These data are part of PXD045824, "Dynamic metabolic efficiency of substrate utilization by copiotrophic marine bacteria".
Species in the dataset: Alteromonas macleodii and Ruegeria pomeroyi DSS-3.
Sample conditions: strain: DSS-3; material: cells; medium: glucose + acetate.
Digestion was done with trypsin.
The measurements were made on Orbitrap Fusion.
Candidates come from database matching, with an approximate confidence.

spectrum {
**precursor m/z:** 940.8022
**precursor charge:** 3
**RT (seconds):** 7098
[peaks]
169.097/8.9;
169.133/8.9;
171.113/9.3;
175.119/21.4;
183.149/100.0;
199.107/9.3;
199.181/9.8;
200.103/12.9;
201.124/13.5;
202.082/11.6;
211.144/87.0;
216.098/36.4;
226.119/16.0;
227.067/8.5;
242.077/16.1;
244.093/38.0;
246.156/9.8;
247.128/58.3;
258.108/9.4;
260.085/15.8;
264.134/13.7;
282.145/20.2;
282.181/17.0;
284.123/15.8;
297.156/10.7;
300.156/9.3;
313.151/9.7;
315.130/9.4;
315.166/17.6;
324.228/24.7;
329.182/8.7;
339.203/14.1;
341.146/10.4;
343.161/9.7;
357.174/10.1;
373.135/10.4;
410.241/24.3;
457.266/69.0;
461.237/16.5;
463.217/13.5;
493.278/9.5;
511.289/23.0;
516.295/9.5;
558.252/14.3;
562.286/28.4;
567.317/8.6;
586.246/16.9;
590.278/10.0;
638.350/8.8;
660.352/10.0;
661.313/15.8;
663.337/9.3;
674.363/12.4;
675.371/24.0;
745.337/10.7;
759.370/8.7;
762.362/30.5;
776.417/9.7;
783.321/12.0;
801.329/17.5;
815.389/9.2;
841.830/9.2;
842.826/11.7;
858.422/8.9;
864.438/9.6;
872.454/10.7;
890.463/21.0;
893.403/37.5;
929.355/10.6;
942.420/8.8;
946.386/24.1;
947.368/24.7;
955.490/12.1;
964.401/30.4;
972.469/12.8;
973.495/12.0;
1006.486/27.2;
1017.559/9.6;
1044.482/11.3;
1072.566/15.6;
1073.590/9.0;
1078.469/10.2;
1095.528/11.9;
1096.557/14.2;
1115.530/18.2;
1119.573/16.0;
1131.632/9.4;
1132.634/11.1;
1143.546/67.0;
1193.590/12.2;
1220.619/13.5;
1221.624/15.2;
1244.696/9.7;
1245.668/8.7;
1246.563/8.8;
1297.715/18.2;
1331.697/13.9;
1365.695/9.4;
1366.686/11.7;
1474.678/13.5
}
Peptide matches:
- DQEGGVNTYPIAQTPTTYVISQPIID - 90%
Elemental formula: C125H194N30O44; Monoisotopic mass: 2819.3865 Da; Error: -0.6 ppm; Explained intensity: 37%; Bond coverage: 8 of 25; From protein: Uncharacterized protein (SPO1402, Q5LTL2); Protein positions: 70-95; Protein's organism: Ruegeria pomeroyi; Stretches of unproven order: D1-Q2, G4-V6, N7-T8, P10-T14, P15-Q22, P23-I24, I25-D26
Fragment matches:
a2 216.098
b2-NH3 227.067
b2 244.093
y2 247.128
int(TPT-H2O) 282.145
int(PIA) 282.181
int(VNT-H2O) 297.156
int(TPT) 300.156
int(SQP) 313.151
int(QEG) 315.130
int(VNT) 315.166
int(PII) 324.228
int(ISQ) 329.182
int(QPI) 339.203
int(EGGV) 343.161
b3 373.135
int(PIAQ) 410.241
y4 457.266
int(PTTY) 463.217
int(PIAQT) 511.289
a6 558.252
int(PTTYV) 562.286
y5-H2O 567.317
b6 586.246
int(PTTYVI) 675.371
b8-H2O 783.321
b8 801.329
b9-H2O 946.386
b9-NH3 947.368
b9 964.401
b14 1474.678